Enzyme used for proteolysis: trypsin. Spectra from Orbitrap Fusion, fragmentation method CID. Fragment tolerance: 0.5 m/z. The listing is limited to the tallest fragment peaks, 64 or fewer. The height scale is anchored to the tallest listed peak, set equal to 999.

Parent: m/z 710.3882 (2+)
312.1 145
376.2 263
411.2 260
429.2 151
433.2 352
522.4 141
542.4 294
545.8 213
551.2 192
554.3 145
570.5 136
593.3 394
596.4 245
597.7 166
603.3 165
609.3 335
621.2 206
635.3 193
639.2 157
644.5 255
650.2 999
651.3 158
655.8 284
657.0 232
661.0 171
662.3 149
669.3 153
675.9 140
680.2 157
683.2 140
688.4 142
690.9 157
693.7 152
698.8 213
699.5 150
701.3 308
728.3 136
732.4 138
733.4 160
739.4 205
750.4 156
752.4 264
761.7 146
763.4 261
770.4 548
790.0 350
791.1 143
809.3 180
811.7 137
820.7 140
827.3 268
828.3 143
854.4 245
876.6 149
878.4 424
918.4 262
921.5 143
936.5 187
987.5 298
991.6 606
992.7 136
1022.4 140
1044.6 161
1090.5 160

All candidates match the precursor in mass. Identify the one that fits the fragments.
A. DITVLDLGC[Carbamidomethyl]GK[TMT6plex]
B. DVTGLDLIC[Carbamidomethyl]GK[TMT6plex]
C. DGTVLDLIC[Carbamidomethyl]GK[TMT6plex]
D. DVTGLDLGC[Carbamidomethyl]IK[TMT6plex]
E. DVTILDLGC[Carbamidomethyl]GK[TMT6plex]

Option A.

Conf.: 0.99
Identified fragments:
ion	m/z
y1	376.2
y2	433.2
y3	593.3
y4	650.2
y5	763.4
y6	878.4
y7	991.6
y8	1090.5
y8²⁺	545.8
y9²⁺	596.4
b4	429.2
b7	770.4
b9	987.5
b3-H2O	312.1
b4-H2O	411.2
b7-H2O	752.4
b8-H2O	809.3
precursor-H2O²⁺	701.3
y4 M+1	651.3
y7 M+1	992.7